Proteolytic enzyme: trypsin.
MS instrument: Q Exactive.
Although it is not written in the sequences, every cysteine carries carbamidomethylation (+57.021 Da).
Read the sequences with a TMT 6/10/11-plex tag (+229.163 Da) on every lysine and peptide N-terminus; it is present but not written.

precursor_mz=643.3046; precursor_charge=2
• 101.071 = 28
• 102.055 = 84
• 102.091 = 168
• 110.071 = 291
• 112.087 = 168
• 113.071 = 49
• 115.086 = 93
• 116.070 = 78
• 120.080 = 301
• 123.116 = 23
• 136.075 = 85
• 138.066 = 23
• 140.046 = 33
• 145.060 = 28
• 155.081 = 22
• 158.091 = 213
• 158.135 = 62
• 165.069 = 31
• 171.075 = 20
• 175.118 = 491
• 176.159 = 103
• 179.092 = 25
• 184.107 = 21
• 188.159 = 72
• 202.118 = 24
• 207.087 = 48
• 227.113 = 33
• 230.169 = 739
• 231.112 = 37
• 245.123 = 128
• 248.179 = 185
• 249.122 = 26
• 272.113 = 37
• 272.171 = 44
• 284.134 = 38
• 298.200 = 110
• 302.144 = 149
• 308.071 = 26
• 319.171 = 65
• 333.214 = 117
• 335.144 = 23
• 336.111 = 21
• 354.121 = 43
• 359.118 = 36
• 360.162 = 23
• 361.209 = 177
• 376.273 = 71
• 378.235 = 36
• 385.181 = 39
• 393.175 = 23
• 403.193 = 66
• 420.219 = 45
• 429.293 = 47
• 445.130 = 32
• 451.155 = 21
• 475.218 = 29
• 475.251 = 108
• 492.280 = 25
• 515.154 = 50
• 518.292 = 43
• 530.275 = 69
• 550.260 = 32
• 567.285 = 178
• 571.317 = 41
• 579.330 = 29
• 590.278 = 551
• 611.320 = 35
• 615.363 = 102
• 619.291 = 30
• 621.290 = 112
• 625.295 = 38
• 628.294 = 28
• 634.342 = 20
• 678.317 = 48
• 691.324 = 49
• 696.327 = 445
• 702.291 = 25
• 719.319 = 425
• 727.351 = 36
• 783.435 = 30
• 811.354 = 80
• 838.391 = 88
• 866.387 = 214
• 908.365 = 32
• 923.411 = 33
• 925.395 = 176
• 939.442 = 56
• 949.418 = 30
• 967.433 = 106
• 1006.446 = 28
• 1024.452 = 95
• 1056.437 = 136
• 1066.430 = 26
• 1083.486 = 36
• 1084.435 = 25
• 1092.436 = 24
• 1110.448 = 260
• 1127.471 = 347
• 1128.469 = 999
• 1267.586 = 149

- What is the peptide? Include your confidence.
  1. MNDEFTGSR, probability 0.99

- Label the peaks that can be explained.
  tag ion: 230.169
b(3): 590.278
y(1): 175.118
y(6): 696.327
b(4): 719.319
imm(F): 120.080
b(5): 866.387
y(1)-NH3: 158.091
y(5): 567.285
b(1): 361.209
y(8): 925.395
imm(R-NH3): 112.087
y(3)-NH3: 302.144
y(2)-NH3: 245.123
a(1): 333.214
b(2): 475.251
b(6): 967.433
b(7): 1024.452
a(5): 838.391
imm(E): 102.055
y(7): 811.354
y(4)-NH3: 403.193
y(3): 319.171
a(6): 939.442
a(4): 691.324
y(6)-H2O: 678.317
y(4): 420.219
FT-H2O internal: 231.112
NDE internal: 359.118
y(5)-NH3: 550.260
y(8)-NH3: 908.365
b(6)-H2O: 949.418
b(7)-H2O: 1006.446
GS internal: 145.060
FT internal: 249.122
b(4)-NH3: 702.291
FTGS internal: 393.175

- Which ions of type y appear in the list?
  y1, y3, y4, y5, y6, y7 and y8.

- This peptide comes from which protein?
  Non-specific protein-tyrosine kinase (NEMVEDRAFT_v1g173481, A7SRD7), residues 297 to 305.

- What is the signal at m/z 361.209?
  The peak at m/z 361.209 is b(1): the first residue (M), charge 1+.

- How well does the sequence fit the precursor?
  Error in ppm: -1.9 (calculated m/z 643.3058).